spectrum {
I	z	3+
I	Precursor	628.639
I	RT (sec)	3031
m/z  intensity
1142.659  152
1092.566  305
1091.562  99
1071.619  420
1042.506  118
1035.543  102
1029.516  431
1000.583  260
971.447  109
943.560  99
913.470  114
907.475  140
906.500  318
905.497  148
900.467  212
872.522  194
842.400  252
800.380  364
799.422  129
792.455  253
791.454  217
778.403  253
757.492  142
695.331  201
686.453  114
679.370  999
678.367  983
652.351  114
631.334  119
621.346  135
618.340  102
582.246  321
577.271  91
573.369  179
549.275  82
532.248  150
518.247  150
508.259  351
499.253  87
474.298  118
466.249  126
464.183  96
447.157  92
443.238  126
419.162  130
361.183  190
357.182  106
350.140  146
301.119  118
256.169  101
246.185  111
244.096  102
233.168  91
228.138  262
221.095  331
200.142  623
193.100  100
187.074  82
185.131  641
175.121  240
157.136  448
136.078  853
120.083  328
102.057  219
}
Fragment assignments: 136.078: Y immonium | 800.380: b7+ | 120.083: F immonium | 582.246: y4+ | 778.403: y6-CH4SO+ | 842.400: y6+ | 175.121: y1+ | 102.057: E immonium | 695.331: y5+ | 518.247: y4-CH4SO+ | 466.249: b4+ | 631.334: y5-CH4SO+ | 1042.506: b9+ | 913.470: b8+ | 971.447: y7+ | 357.182: internal NIE
Peptide matches: {"LTNHGYNIEFIEM(+15.99)MR": 0.60, "LTNHGYNIEFIEMM(+15.99)R": 0.40}
The fragments leave the site open.
Taxon: Brochothrix thermosphacta | Observed mass: 1882.895 Da
Further peaks fit a co-eluting peptide: YGENLGLFGER, charge 2, m/z 627.82; its peaks: 221.095: b2+ | 350.140: b3+ | 464.183: b4+ | 508.259: y4+ | 577.271: b5+ | 621.346: y5+ | 678.367: y6+ | 791.454: y7+ | 905.497: y8+ | 1091.562: y10+

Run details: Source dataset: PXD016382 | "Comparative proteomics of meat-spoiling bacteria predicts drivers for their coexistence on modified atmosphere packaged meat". The protein sample was treated with trypsin for digestion. The mass spectrometer used was Q Exactive HF-X, with HCD as the fragmentation method.